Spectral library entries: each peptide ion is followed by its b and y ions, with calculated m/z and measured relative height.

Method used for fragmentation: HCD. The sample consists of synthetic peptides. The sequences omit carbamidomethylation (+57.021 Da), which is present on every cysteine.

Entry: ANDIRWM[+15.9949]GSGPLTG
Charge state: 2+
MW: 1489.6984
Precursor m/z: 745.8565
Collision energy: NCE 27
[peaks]
x: 177.087, relInt: 0.430, ion: y2; x: 186.087, relInt: 0.140, ion: b2; x: 301.114, relInt: 0.280, ion: b3
x: 387.224, relInt: 0.240, ion: y4; x: 414.198, relInt: 0.040, ion: b4; x: 444.245, relInt: 0.130, ion: y5
x: 552.748, relInt: 0.200, ion: b10(2+); x: 570.299, relInt: 0.280, ion: b5; x: 588.299, relInt: 0.070, ion: y7
x: 601.275, relInt: 0.480, ion: b11(2+); x: 657.817, relInt: 0.190, ion: b12(2+); x: 708.340, relInt: 0.480, ion: b13(2+)
x: 756.379, relInt: 0.120, ion: b6; x: 903.414, relInt: 0.350, ion: b7; x: 921.413, relInt: 0.050, ion: y9
x: 960.436, relInt: 0.110, ion: b8; x: 1047.468, relInt: 0.360, ion: b9; x: 1077.515, relInt: 0.180, ion: y10
x: 1104.489, relInt: 1.000, ion: b10; x: 1314.626, relInt: 0.320, ion: b12

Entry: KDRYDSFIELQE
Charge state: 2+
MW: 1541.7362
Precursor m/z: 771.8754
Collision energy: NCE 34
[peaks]
x: 148.060, relInt: 0.184, ion: y1; x: 244.129, relInt: 0.053, ion: b2; x: 276.119, relInt: 0.566, ion: y2
x: 383.180, relInt: 0.026, ion: b6(2+); x: 389.203, relInt: 0.145, ion: y3; x: 400.230, relInt: 0.079, ion: b3
x: 456.714, relInt: 0.395, ion: b7(2+); x: 513.256, relInt: 0.513, ion: b8(2+); x: 518.246, relInt: 0.026, ion: y4
x: 563.294, relInt: 0.053, ion: b4; x: 577.777, relInt: 0.790, ion: b9(2+); x: 634.320, relInt: 0.290, ion: b10(2+)
x: 678.321, relInt: 0.355, ion: b5; x: 698.349, relInt: 0.079, ion: b11(2+); x: 765.353, relInt: 0.092, ion: b6
x: 912.421, relInt: 0.460, ion: b7; x: 1025.505, relInt: 0.421, ion: b8; x: 1154.548, relInt: 1.000, ion: b9
x: 1267.632, relInt: 0.224, ion: b10; x: 1299.622, relInt: 0.013, ion: y10

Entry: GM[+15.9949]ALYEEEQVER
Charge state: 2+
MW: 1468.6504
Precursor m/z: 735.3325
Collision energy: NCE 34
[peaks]
x: 175.119, relInt: 0.220, ion: y1; x: 205.064, relInt: 0.690, ion: b2; x: 276.101, relInt: 0.930, ion: b3
x: 304.162, relInt: 0.090, ion: y2; x: 389.185, relInt: 0.080, ion: b4; x: 403.230, relInt: 0.080, ion: y3
x: 531.289, relInt: 0.140, ion: y4; x: 541.243, relInt: 0.020, ion: y8(2+); x: 552.249, relInt: 0.010, ion: b5
x: 660.331, relInt: 0.190, ion: y5; x: 789.374, relInt: 0.310, ion: y6; x: 918.416, relInt: 0.510, ion: y7
x: 1081.480, relInt: 1.000, ion: y8; x: 1194.564, relInt: 0.280, ion: y9; x: 1265.601, relInt: 0.310, ion: y10

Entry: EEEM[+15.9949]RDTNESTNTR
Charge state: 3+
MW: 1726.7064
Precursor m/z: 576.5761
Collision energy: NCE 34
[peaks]
x: 175.119, relInt: 0.110, ion: y1; x: 246.132, relInt: 0.010, ion: y4(2+); x: 259.092, relInt: 0.050, ion: b2
x: 276.167, relInt: 0.120, ion: y2; x: 289.648, relInt: 0.010, ion: y5(2+); x: 390.210, relInt: 0.320, ion: y3
x: 491.257, relInt: 0.610, ion: y4; x: 578.289, relInt: 1.000, ion: y5; x: 597.279, relInt: 0.150, ion: y10(2+)
x: 670.797, relInt: 0.140, ion: y11(2+); x: 707.332, relInt: 0.380, ion: y6; x: 735.318, relInt: 0.220, ion: y12(2+)
x: 799.839, relInt: 0.070, ion: y13(2+); x: 806.299, relInt: 0.010, ion: b6; x: 821.375, relInt: 0.180, ion: y7
x: 907.346, relInt: 0.010, ion: b7; x: 922.422, relInt: 0.050, ion: y8; x: 1021.389, relInt: 0.010, ion: b8
x: 1037.449, relInt: 0.030, ion: y9

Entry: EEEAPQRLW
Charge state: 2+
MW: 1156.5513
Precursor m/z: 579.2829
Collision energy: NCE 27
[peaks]
x: 205.097, relInt: 0.110, ion: y1; x: 259.092, relInt: 0.110, ion: b2; x: 318.181, relInt: 0.030, ion: y2
x: 350.200, relInt: 0.340, ion: y5(2+); x: 385.719, relInt: 0.050, ion: y6(2+); x: 388.135, relInt: 0.090, ion: b3
x: 459.172, relInt: 0.030, ion: b4; x: 474.282, relInt: 0.070, ion: y3; x: 602.341, relInt: 0.060, ion: y4
x: 699.394, relInt: 1.000, ion: y5; x: 770.431, relInt: 0.200, ion: y6; x: 840.385, relInt: 0.020, ion: b7
x: 899.473, relInt: 0.190, ion: y7

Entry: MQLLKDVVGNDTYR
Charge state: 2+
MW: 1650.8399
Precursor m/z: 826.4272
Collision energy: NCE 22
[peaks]
x: 373.190, relInt: 1.000, ion: b3; x: 725.321, relInt: 0.500, ion: y6; x: 1038.485, relInt: 1.000, ion: y9
x: 1166.580, relInt: 0.500, ion: y10

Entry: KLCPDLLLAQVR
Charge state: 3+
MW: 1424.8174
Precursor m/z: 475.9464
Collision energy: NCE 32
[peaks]
x: 175.119, relInt: 0.140, ion: y1; x: 242.186, relInt: 0.020, ion: b2; x: 274.187, relInt: 0.070, ion: y2
x: 293.687, relInt: 0.040, ion: y5(2+); x: 307.652, relInt: 0.020, ion: b5(2+); x: 364.194, relInt: 0.010, ion: b6(2+)
x: 402.246, relInt: 0.220, ion: y3; x: 473.283, relInt: 0.950, ion: y4; x: 586.367, relInt: 1.000, ion: y5
x: 614.297, relInt: 0.300, ion: b5; x: 699.451, relInt: 0.100, ion: y6; x: 727.381, relInt: 0.530, ion: b6
x: 840.465, relInt: 0.300, ion: b7; x: 953.549, relInt: 0.020, ion: b8

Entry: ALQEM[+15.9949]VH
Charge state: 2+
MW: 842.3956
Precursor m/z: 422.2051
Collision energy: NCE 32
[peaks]
x: 156.077, relInt: 1.000, ion: y1; x: 185.128, relInt: 0.450, ion: b2; x: 255.145, relInt: 0.390, ion: y2
x: 330.145, relInt: 0.090, ion: y5(2+); x: 402.181, relInt: 0.250, ion: y3; x: 531.223, relInt: 0.390, ion: y4
x: 659.282, relInt: 0.740, ion: y5

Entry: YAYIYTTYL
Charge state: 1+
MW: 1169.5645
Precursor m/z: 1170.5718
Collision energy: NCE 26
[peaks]
x: 235.108, relInt: 0.140, ion: b2; x: 295.165, relInt: 0.120, ion: y2; x: 396.213, relInt: 0.090, ion: y3
x: 398.171, relInt: 1.000, ion: b3; x: 497.261, relInt: 0.060, ion: y4; x: 511.255, relInt: 0.720, ion: b4
x: 660.324, relInt: 0.190, ion: y5; x: 674.318, relInt: 0.430, ion: b5; x: 773.408, relInt: 0.030, ion: y6
x: 775.366, relInt: 0.190, ion: b6; x: 876.414, relInt: 0.180, ion: b7; x: 936.471, relInt: 0.020, ion: y7
x: 1039.477, relInt: 0.090, ion: b8

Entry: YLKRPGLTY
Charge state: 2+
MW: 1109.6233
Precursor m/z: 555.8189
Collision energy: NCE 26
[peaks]
x: 182.081, relInt: 0.180, ion: y1; x: 277.155, relInt: 0.250, ion: b2; x: 283.129, relInt: 0.290, ion: y2
x: 396.213, relInt: 0.010, ion: y3; x: 414.758, relInt: 0.070, ion: b7(2+); x: 417.745, relInt: 0.250, ion: y7(2+)
x: 465.282, relInt: 0.560, ion: b8(2+); x: 474.287, relInt: 0.440, ion: y8(2+); x: 550.287, relInt: 0.290, ion: y5
x: 561.351, relInt: 0.330, ion: b4; x: 706.388, relInt: 0.250, ion: y6; x: 715.425, relInt: 0.030, ion: b6
x: 828.509, relInt: 0.320, ion: b7; x: 834.483, relInt: 1.000, ion: y7; x: 929.557, relInt: 0.090, ion: b8
x: 947.567, relInt: 0.180, ion: y8